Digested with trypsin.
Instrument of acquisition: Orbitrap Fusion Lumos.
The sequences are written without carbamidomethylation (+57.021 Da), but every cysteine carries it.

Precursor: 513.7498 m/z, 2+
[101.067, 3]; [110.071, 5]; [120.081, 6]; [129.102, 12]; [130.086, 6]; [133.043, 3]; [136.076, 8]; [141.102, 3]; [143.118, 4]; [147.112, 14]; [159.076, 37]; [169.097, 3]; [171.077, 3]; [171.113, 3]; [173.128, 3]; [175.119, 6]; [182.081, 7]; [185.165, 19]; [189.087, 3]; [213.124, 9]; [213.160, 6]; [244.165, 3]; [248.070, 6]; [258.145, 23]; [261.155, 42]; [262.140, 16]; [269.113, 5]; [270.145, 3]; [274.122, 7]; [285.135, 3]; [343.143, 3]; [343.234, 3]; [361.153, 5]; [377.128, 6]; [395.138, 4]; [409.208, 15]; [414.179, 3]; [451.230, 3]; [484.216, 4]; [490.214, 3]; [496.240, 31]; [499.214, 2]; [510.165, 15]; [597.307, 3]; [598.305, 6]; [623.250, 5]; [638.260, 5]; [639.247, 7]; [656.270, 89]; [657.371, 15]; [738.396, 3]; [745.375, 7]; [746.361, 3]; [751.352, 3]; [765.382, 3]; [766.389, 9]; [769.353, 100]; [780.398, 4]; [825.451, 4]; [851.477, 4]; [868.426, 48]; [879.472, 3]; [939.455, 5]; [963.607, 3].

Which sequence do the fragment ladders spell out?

The neutral mass is 1025.485 Da for the 2+ precursor at m/z 513.7498.

y ladder as read from the C-terminus, with water plus a proton (19.018) as the base:
y1 147.112: +128.094 = K
y2 262.140: +115.028 = D
y3 409.208: +147.068 = F
y4 496.240: +87.032 = S
y5 656.270: +160.030 = C(+57.02)
y6 769.353: +113.083 = L/I
y7 868.426: +99.073 = V
y8 939.455: +71.029 = A
From the final y ion to the whole peptide (MH+): 87.04 = S

Reading the b ions from the N-terminus, with a proton (1.007) as the start:
b2 159.076: +158.069 = a gap that fits A + S, or G + T (order open)
b3 258.145: +99.069 = V

This spectrum was matched to SAVICSFDK, which has a computed mass of 1025.485 Da. Note that the steps do not separate L from I.

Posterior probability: 99%
Annotation: 120.081 imm(F), 129.102 y1-18, 130.086 y1-17, 133.043 imm(C(cam)), 143.118 AV-28 internal, 147.112 y1, 159.076 b2, 171.113 AV internal, 185.165 VI-28 internal, 213.160 VI internal, 248.070 CS internal, 258.145 b3, 262.140 y2, 274.122 IC internal, 343.143 ICS-18 internal, 361.153 ICS internal, 377.128 CSF-18 internal, 395.138 CSF internal, 409.208 y3, 496.240 y4, 510.165 CSFD internal, 638.260 y5-18, 639.247 y5-17, 656.270 y5, 769.353 y6, 868.426 y7, 939.455 y8